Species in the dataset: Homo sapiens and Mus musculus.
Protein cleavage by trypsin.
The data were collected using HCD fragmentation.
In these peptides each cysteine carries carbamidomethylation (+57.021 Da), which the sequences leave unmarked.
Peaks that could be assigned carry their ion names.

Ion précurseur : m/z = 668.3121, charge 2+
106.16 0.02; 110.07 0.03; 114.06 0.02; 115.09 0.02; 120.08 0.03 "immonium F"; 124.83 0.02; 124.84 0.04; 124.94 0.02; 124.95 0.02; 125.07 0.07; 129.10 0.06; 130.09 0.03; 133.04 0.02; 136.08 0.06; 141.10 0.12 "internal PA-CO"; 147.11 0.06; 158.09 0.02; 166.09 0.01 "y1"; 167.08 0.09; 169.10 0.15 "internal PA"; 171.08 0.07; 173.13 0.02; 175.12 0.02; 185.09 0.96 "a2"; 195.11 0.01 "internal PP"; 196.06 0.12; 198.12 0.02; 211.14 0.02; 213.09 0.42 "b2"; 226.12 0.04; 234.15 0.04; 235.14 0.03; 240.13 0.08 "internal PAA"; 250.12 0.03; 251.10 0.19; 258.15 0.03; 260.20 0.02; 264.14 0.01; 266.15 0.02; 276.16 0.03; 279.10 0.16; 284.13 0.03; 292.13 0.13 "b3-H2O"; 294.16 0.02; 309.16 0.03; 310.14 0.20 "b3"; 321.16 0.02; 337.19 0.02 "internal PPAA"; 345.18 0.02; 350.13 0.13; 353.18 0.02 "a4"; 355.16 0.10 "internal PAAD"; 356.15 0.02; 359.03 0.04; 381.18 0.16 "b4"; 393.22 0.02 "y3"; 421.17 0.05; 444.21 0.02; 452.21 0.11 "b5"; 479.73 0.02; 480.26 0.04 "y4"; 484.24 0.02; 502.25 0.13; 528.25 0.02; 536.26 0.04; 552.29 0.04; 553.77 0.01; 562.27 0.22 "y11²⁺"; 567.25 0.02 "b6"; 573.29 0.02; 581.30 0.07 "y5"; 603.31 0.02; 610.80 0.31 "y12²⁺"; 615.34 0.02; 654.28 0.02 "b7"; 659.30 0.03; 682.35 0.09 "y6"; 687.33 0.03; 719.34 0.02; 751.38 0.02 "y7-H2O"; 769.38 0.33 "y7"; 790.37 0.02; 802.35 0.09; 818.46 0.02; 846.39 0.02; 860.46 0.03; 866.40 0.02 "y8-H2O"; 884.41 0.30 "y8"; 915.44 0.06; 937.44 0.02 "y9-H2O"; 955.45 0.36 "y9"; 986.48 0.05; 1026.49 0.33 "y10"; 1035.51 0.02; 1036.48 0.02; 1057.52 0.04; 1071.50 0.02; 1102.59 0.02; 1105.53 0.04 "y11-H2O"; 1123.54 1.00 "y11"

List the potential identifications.
* DPPAADSTTSRAF, 0.99

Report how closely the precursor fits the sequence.
Expected m/z 668.3124; deviation -0.5 ppm.